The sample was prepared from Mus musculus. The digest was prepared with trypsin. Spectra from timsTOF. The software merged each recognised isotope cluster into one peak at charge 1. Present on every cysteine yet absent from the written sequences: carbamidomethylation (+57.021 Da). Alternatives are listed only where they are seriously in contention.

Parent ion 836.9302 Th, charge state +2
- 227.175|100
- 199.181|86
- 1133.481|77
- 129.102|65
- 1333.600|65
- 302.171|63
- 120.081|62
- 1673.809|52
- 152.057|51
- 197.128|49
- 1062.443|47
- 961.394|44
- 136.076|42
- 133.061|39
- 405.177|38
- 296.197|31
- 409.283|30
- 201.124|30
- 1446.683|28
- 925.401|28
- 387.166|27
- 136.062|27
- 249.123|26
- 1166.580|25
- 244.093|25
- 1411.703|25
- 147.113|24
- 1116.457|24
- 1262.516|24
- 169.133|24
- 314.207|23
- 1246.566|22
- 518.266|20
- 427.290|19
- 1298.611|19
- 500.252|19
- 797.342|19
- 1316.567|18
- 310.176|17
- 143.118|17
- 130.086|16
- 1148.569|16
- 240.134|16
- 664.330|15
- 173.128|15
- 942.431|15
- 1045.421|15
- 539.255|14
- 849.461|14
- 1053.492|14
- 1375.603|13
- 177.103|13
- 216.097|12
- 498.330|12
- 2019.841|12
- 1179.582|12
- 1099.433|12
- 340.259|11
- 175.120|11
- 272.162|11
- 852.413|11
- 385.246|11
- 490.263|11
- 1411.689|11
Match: ILISLATGNREEGGEN, probability 90%
Elemental formula: C69H117N21O27
Matched intensity: 41%
Residues whose order the peaks leave open: G8-E15
Matched peaks:
* 133.06 = y1
* 961.39 = y9
* 1062.44 = y10
* 1133.48 = y11
* 1246.57 = y12
* 1333.60 = y13
* 1446.68 = y14
* 227.18 = b2
* 340.26 = b3
* 427.29 = b4
* 244.09 = y2-H2O
* 1045.42 = y10-NH3
* 1116.46 = y11-NH3
* 1316.57 = y13-NH3
* 409.28 = b4-H2O
* 199.18 = a2
* 272.16 = int SLA
* 296.20 = int LIS-H2O
* 314.21 = int LIS
* 385.25 = int ISLA